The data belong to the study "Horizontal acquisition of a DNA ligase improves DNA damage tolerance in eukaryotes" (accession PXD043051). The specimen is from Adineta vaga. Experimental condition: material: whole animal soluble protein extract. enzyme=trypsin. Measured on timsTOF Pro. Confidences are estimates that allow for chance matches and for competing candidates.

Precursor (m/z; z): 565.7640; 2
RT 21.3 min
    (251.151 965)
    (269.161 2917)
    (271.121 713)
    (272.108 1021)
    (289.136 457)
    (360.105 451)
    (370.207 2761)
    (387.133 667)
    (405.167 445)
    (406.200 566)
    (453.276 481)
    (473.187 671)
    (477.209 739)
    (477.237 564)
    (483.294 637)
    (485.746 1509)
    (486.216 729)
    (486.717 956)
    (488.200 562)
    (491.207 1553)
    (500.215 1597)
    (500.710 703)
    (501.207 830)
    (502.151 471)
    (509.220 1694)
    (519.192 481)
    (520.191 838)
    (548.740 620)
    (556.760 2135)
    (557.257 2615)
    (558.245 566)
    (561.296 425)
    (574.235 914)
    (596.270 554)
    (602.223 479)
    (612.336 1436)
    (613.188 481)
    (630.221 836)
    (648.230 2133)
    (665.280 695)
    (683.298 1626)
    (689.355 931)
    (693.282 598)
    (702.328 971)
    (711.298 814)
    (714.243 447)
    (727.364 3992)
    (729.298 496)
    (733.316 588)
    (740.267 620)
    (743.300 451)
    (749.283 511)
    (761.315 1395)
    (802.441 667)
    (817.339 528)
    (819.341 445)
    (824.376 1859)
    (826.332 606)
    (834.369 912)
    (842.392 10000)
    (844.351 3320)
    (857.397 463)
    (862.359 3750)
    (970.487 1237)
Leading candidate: C(+57.02)KDDELTHL, probability 0.99
Elemental formula: C46H75N13O18S | Error: +5.4 ppm | Intensity explained: 70% | Backbone bonds with an ion: 8 of 8 | Neutral mass: 1129.513 Da | Termini: one end was not made by the enzyme | Order not shown by the fragments: none
Annotated peaks:
269.161	y2
370.207	y3
483.294	y4
612.336	y5
727.364	y6
842.392	y7
970.487	y8
485.746	y8^2
289.136	b2
519.192	b4
648.230	b5
761.315	b6
862.359	b7
500.215	b8^2
251.151	y2-H2O
824.376	y7-H2O
477.237	y8-NH3^2
271.121	b2-H2O
272.108	b2-NH3
387.133	b3-NH3
630.221	b5-H2O
743.300	b6-H2O
844.351	b7-H2O
491.207	b8-H2O^2
733.316	a6
834.369	a7
556.760	precursor-H2O^2
360.105	int. DDE
473.187	int. DDEL
488.200	int. KDDE
557.257	precursor-H2O^2+i